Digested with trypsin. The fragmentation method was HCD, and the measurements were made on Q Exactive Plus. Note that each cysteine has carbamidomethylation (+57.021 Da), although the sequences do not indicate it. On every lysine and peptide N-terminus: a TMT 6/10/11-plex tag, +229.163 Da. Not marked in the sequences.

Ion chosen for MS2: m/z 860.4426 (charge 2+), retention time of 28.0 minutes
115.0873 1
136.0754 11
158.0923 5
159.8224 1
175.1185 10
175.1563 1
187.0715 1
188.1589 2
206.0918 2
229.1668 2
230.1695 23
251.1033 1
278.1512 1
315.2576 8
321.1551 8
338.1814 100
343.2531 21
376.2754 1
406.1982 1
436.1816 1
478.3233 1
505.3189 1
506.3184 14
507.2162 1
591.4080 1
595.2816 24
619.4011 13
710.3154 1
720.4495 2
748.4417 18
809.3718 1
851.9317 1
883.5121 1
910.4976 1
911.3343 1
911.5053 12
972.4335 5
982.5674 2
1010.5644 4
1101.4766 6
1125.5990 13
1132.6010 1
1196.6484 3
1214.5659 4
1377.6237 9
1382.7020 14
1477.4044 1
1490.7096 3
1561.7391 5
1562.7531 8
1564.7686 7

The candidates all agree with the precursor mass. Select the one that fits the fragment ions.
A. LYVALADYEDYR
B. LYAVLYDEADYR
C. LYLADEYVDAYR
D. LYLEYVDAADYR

LYLEYVDAADYR, listed as D. b and y ions matched in the spectrum: 7 for A, 8 for B, 10 for C and 18 for D.

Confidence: very strong, 99%
Explained peaks:
338.1814,y2
595.2816,y5
230.1695,intact tag
343.2531,b1
748.4417,b4
506.3184,b2
1382.7020,b10
1125.5990,b7
619.4011,b3
911.5053,b5
136.0754,immonium Y
175.1185,y1
1377.6237,y11
321.1551,y2-NH3
315.2576,a1
1101.4766,y9
972.4335,y8
158.0923,y1-NH3
1010.5644,b6
1214.5659,y10
1196.6484,b8
720.4495,a4
507.2162,y4-NH3
478.3233,a2
851.9317,p-NH3++
406.1982,internal YLE
883.5121,a5
809.3718,y7
710.3154,y6
591.4080,a3
187.0715,internal DA
436.1816,y3-NH3